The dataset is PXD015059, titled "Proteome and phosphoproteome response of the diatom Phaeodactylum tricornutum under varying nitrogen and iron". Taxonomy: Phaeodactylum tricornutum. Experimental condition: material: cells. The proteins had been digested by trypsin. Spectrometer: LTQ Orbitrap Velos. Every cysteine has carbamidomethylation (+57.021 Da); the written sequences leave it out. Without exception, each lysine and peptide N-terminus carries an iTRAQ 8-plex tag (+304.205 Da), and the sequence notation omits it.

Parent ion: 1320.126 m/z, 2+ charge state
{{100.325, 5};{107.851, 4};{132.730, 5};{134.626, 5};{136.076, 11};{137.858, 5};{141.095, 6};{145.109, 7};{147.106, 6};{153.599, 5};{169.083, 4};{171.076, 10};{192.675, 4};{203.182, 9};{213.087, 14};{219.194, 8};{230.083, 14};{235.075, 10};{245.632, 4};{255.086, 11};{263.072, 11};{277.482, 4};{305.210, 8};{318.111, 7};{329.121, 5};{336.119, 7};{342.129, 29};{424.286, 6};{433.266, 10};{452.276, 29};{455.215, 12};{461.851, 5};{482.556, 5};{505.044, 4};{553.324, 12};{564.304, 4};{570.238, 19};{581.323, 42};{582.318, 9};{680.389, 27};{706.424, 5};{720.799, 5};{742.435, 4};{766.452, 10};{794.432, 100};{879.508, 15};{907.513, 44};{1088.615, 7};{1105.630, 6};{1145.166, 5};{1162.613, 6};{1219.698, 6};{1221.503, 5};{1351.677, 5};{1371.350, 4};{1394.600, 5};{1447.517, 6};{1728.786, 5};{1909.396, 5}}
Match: FEVNIPTLPDEIDM[Oxidation]STYM[Oxidation]ST
Probability: 0.90
PTMs: oxidation on M14 and oxidation on M18 | Bonds covered: 6 of 19 | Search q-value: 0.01 | From protein: RNA helicase (helicase_5, B7GEM2) | Residues: 409-428 | Organism: Phaeodactylum tricornutum
Fragment assignments:
* 452.276 = b1
* 581.323 = b2
* 680.389 = b3
* 794.432 = b4
* 907.513 = b5
* 1105.630 = b7
* 336.119 = y3-H2O
* 424.286 = a1
* 553.324 = a2
* 213.087 = int. PD
* 235.075 = int. M[Oxidation]S
* 342.129 = int. PDE
* 455.215 = int. LPDE
* 570.238 = int. PDEID
* 136.076 = imm Y
* 305.210 = cleaved tag